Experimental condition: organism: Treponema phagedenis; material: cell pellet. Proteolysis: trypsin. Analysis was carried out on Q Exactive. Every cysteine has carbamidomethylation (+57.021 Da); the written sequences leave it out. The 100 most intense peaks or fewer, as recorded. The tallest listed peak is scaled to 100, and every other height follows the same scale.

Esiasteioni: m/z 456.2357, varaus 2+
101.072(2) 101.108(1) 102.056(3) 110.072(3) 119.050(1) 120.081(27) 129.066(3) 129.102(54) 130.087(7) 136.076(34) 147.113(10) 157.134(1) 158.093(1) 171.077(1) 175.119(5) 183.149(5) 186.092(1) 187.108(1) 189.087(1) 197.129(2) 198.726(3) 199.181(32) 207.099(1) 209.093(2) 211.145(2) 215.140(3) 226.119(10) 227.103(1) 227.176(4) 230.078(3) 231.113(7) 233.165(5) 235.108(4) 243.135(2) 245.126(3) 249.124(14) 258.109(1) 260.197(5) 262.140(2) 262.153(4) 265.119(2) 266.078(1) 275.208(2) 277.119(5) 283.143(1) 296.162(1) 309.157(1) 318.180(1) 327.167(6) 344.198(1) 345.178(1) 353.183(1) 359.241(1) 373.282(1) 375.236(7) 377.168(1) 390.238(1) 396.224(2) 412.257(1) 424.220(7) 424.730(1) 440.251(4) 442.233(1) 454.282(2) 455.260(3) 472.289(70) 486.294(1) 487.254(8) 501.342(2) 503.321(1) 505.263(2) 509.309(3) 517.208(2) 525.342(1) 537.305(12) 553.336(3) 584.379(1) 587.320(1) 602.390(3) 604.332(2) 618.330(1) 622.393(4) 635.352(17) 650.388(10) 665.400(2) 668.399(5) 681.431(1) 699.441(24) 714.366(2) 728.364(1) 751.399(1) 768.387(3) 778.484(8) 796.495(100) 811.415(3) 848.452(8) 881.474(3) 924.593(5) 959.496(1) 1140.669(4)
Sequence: EFYPISR
Confidence: firm
Theoretical neutral mass: 910.4549 Da
Precursor error: +2.2 ppm
Explained intensity: 30%
Cleavages seen: 5 of 6
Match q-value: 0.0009
Precursor neutral mass: 910.457 Da
Assigned peaks:
ion	m/z
y1	175.12
y2	262.15
y3	375.24
y4	472.29
y5	635.35
y5²⁺	318.18
b2	277.12
y1-NH3	158.09
y2-NH3	245.13
y4-H2O	454.28
y5-NH3	618.33
a1	102.06
a2	249.12
F immonium	120.08
Y immonium	136.08
Apparently also in the isolation window: LITDKPPTGALLK, charge 3, m/z 456.28; its peaks: y1 147.11, b2 227.18, y2 260.20, y3 373.28, y5 501.34, y6 602.39, b6 668.40, y7 699.44, y8 796.50, y9 924.59, y11 1140.67